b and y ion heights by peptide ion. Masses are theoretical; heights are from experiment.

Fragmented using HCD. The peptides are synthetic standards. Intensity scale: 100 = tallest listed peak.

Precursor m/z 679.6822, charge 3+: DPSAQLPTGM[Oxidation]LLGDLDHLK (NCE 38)
147.113/9 <y1+>;213.087/20 <b2+>;260.197/14 <y2+>;300.119/21 <b3+>;313.187/4 <y5++>
371.156/12 <b4+>;397.256/44 <y3+>;399.211/4 <y7++>;455.753/1 <y8++>;499.215/39 <b5+>
512.283/14 <y4+>;612.299/70 <b6+>;625.367/29 <y5+>;713.374/12 <y13++>;740.394/14 <y6+>
797.415/100 <y7+>;867.421/24 <b9+>;910.499/43 <y8+>;1014.456/12 <b10+>;1023.583/16 <y9+>
1127.540/2 <b11+>;1170.619/2 <y10+>;1227.640/5 <y11+>;1328.688/3 <y12+>;1425.741/4 <y13+>

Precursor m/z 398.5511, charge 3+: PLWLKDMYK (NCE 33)
147.113/80 <y1+>;211.144/100 <b2+>;310.176/77 <y2+>;342.673/5 <y5++>;377.218/13 <b6++>
397.223/56 <b3+>;441.217/46 <y3+>;442.739/1 <b7++>;492.255/22 <y7++>;510.307/12 <b4+>
548.797/9 <y8++>;556.244/84 <y4+>;684.339/53 <y5+>;753.429/4 <b6+>;797.423/64 <y6+>
884.470/2 <b7+>;983.502/15 <y7+>

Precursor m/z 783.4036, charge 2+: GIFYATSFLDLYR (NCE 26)
171.113/23 <b2+>;175.119/17 <y1+>;318.181/100 <b3+>;338.182/19 <y2+>;451.266/17 <y3+>
481.245/14 <b4+>;552.282/19 <b5+>;566.293/29 <y4+>;653.329/9 <b6+>;679.377/28 <y5+>
698.351/4 <y11++>;740.361/3 <b7+>;826.446/29 <y6+>;887.430/2 <b8+>;913.478/44 <y7+>
1014.525/66 <y8+>;1085.563/51 <y9+>;1248.626/17 <y10+>;1395.694/2 <y11+>

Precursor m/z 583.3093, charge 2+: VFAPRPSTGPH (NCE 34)
156.077/37 <y1+>;247.144/81 <b2+>;253.130/31 <y2+>;310.151/12 <y3+>;318.181/11 <b3+>
411.199/7 <y4+>;424.722/37 <y8++>;457.248/18 <b9++>;460.241/47 <y9++>;533.775/48 <y10++>
571.335/7 <b5+>;595.283/21 <y6+>;755.420/4 <b7+>;848.437/77 <y8+>;856.468/8 <b8+>
913.489/100 <b9+>;919.474/77 <y9+>;1010.542/6 <b10+>;1066.543/31 <y10+>

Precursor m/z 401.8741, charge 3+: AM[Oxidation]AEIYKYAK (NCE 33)
147.113/59 <y1+>;218.150/59 <y2+>;219.080/42 <b2+>;255.158/5 <y4++>;290.117/11 <b3+>
336.689/8 <y5++>;381.213/100 <y3+>;393.231/12 <y6++>;419.159/12 <b4+>;457.753/6 <y7++>
493.271/36 <y8++>;509.308/57 <y4+>;566.789/3 <y9++>;672.372/79 <y5+>;785.456/51 <y6+>
914.498/17 <y7+>;985.535/7 <y8+>

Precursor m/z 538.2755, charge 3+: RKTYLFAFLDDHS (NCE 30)
106.050/20 <y1+>;243.109/43 <y2+>;331.703/20 <b5++>;358.136/32 <y3+>;367.161/15 <y6++>
402.680/6 <y7++>;405.237/17 <b6++>;440.756/19 <b7++>;473.163/58 <y4+>;476.214/8 <y8++>
514.290/13 <b8++>;549.314/15 <b4+>;586.247/98 <y5+>;662.398/52 <b5+>;685.859/10 <b11++>
733.315/100 <y6+>;804.352/91 <y7+>;809.467/24 <b6+>;880.504/30 <b7+>;951.421/43 <y8+>

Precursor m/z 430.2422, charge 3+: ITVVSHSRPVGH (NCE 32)
156.077/54 <y1+>;213.098/22 <y2+>;215.139/31 <b2+>;326.680/6 <y6++>;395.209/53 <y7++>
409.219/16 <y4+>;438.725/100 <y8++>;488.260/94 <y9++>;537.794/60 <y10++>;565.320/12 <y5+>
588.318/65 <y11++>;652.353/57 <y6+>;789.411/26 <y7+>;876.443/65 <y8+>;975.512/22 <y9+>

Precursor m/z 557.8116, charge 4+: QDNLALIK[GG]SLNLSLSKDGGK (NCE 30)
147.113/23 <y1+>;244.093/6 <b2+>;261.156/37 <y3+>;376.183/9 <y4+>;396.217/10 <y8++>
452.759/8 <y9++>;471.220/7 <b4+>;487.607/49 <y13+++>;504.278/7 <y5+>;509.780/26 <y10++>
525.302/44 <y14+++>;542.257/18 <b5+>;562.996/28 <y15+++>;566.322/20 <y11++>;586.676/18 <y16+++>
591.310/33 <y6+>;609.838/84 <y12++>;618.355/13 <b16+++>;655.341/20 <b6+>;704.394/36 <y7+>
730.907/100 <y13++>;768.425/7 <b7+>;787.449/42 <y14++>;791.426/41 <y8+>;843.991/13 <y15++>
879.510/13 <y16++>;904.510/11 <y9+>;1018.553/13 <y10+>;1218.669/8 <y12+>

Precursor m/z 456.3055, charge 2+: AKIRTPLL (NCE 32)
132.102/22 <y1+>;200.139/13 <b2+>;245.186/2 <y2+>;285.690/4 <b5++>;313.223/3 <b3+>
334.216/14 <b6++>;342.239/7 <y3+>;390.758/25 <b7++>;420.787/16 <y7++>;443.286/2 <y4+>
469.325/5 <b4+>;570.372/13 <b5+>;599.388/26 <y5+>;667.425/4 <b6+>;712.472/100 <y6+>
780.509/27 <b7+>;840.567/4 <y7+>

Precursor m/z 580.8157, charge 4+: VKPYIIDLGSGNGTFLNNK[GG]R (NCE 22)
175.119/1 <y1+>;228.171/8 <b2+>;357.731/3 <b6++>;379.717/2 <y5++>;415.245/13 <b7++>
441.225/4 <y11+++>;453.251/2 <y6++>;460.232/3 <y12+++>;471.787/4 <b8++>;488.287/1 <b4+>
497.927/9 <y13+++>;500.297/1 <b9++>;531.300/4 <y3+>;532.286/5 <y8++>;536.269/2 <y14+++>
543.813/1 <b10++>;573.964/3 <y15+++>;589.307/4 <y9++>;601.371/16 <b5+>;617.818/16 <y10++>
645.343/8 <y4+>;661.334/21 <y11++>;689.845/100 <y12++>;698.364/12 <y18+++>;714.455/4 <b6+>
746.387/18 <y13++>;758.427/5 <y5+>;803.900/30 <y14++>;829.482/34 <b7+>;860.442/3 <y15++>
905.495/3 <y6+>;942.566/3 <b8+>;999.587/1 <b9+>;1063.564/2 <y8+>

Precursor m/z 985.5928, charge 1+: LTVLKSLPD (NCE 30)
215.139/12 <b2+>;231.098/13 <y2+>;314.207/72 <b3+>;427.292/50 <b4+>;555.386/28 <b5+>
559.309/25 <y5+>;642.419/100 <b6+>;755.503/88 <b7+>